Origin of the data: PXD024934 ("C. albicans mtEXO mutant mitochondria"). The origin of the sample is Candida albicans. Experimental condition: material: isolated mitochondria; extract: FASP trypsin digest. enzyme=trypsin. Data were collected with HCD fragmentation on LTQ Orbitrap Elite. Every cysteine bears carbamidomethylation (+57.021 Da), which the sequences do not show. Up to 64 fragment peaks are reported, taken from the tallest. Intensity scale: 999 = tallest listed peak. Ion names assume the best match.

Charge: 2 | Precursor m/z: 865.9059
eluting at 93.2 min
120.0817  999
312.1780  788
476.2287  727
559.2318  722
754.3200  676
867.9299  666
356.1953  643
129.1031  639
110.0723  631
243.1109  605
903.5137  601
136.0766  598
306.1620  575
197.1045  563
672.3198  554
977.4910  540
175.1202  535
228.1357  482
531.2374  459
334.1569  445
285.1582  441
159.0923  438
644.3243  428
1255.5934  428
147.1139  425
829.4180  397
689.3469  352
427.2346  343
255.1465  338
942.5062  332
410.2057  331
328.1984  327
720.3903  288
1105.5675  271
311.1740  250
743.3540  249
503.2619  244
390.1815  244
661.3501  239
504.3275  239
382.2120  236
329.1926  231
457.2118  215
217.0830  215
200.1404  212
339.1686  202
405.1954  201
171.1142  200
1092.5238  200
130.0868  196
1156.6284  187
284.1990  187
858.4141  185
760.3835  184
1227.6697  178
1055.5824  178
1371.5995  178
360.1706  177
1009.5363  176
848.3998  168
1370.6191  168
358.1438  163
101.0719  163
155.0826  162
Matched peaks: 175.12 is y1 +R | 329.19 is y3 +GP | 720.39 is y6 +MFL | 977.49 is y8 +QE | 1092.52 is y9 +D | 1255.59 is y10 +Y | 1370.62 is y11 +D | 476.23 is b4 | 754.32 is b6 +YD | 255.15 is y2-NH3 | 197.10 is b2-NH3 | 101.07 is Imm-Q | 120.08 is Imm-F | 136.08 is Imm-Y
Call: GRFDYDQEMFLGPR [99%]
Mods: none | Calculated mass: 1729.7882 Da | Matched intensity: 27% | Bonds covered: 7 of 13 | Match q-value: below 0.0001 | Taxon: Candida albicans | Residues whose order the peaks leave open: G1-F3, Q7-E8, M9-L11, G12-P13